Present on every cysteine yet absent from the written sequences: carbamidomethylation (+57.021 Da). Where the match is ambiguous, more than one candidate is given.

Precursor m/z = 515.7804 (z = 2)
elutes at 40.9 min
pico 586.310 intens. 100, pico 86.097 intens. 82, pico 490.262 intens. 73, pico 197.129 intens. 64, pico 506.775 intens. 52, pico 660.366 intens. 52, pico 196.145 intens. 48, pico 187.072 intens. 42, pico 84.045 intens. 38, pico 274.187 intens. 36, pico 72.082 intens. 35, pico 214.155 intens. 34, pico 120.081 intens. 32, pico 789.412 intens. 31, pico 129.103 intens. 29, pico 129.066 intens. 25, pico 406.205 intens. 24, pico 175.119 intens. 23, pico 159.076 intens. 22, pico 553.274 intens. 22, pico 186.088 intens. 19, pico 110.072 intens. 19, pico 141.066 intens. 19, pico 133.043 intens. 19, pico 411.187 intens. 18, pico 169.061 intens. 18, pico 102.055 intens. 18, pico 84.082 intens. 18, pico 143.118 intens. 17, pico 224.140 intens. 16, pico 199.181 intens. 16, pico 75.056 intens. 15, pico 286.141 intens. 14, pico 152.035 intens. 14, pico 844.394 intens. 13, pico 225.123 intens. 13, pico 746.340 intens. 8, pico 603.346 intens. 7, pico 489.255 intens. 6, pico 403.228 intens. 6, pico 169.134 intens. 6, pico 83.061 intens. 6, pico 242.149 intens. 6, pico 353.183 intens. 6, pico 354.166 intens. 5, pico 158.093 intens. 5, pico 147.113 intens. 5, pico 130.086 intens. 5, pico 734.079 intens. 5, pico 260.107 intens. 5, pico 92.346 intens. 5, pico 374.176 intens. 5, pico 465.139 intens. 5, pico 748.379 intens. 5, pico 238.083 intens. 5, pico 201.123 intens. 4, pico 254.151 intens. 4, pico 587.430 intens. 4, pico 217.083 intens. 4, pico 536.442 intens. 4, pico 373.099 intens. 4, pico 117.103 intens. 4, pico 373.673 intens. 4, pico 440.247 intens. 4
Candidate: QIEGISEVR
Conf.: 99%
Modified residues: none
Calculated mass: 1029.5455 Da
Cleavages seen: 7 of 8
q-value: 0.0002
Observed mass: 1029.546 Da
Order not fixed by the main ion series: Q1-I2
Fragment annotation:
imm L/I	86.097
y4	490.262
precursor-H2O++	506.775
y6	660.366
internal EG	187.072
imm E-H2O	84.045
y2	274.187
imm V	72.082
a2	214.155
y7	789.412
y1	175.119
internal EG-CO	159.076
b4-NH3	411.187
internal EG-H2O	169.061
imm E	102.055
b2-H2O	224.140
b2-NH3	225.123
y5	603.346
y3	403.228
b2	242.149
b3-H2O	353.183
b3-NH3	354.166
y1-NH3	158.093
internal IS	201.123
internal SE	217.083

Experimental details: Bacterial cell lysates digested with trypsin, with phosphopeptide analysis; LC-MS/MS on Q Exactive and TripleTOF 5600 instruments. Experimental condition: organism: Helicobacter pylori. The peptides come from proteins digested with trypsin.